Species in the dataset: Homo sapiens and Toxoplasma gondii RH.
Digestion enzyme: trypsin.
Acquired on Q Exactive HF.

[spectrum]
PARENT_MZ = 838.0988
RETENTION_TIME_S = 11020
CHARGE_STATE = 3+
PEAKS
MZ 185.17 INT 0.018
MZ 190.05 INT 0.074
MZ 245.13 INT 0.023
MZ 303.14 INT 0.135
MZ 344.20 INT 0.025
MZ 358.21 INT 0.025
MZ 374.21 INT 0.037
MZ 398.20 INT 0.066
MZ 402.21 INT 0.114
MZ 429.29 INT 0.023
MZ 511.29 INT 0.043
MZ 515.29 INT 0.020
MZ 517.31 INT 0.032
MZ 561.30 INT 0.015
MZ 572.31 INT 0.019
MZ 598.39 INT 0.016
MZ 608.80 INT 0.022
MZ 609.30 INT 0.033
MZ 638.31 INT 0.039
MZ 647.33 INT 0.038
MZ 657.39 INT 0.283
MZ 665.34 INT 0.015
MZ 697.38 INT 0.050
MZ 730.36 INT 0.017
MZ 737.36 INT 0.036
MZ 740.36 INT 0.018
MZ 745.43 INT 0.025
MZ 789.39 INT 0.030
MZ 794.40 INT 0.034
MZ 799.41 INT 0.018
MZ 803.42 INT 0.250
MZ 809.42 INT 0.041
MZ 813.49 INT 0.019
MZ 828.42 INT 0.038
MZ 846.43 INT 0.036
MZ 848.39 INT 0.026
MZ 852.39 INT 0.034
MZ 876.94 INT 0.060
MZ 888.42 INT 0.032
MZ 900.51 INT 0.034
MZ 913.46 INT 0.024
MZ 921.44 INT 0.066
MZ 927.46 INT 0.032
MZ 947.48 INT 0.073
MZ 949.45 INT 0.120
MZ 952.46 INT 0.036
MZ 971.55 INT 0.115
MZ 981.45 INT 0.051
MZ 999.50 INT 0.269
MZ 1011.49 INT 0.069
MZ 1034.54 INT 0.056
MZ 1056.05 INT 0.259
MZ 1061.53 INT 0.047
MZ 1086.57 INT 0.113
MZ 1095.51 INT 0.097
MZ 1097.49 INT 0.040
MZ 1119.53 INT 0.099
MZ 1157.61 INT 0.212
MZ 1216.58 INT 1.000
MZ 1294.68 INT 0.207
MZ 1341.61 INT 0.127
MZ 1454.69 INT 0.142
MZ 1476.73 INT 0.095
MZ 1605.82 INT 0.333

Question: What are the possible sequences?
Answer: [+42.0106]-M[+15.9949]LVLGSTFPDVHADASGVPGDKIK
Conf.: 99%

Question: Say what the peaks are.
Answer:
657.39  y6
813.49  y8
900.51  y9
971.55  y10
1086.57  y11
1157.61  y12
1294.68  y13
697.38  y14++
1605.82  y16
803.42  y16++
876.94  y17++
927.46  y18++
999.50  y20++
1056.05  y21++
190.05  b1
303.14  b2
402.21  b3
515.29  b4
572.31  b5
1119.53  b10
794.40  y16-H2O++
374.21  a3
245.13  FP internal
398.20  PGDK internal
511.29  PGDKI internal

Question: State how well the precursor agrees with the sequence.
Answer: The calculated m/z comes out at 838.0966, for an error of +2.6 ppm.

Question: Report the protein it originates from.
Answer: Peroxiredoxin 6 (TGVEG_309210, A0A125YWN4, Toxoplasma gondii), residues 179 to 202 (not unique: other genes encoding it, 1).

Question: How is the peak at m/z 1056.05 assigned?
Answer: The peak at m/z 1056.05 comes from y21++, that is, the last 21 residues (LGSTFPDVHADASGVPGDKIK), charge 2+.

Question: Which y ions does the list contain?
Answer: y6, y8, y9, y10, y11, y12, y13, y14, y16, y17, y18, y20 and y21.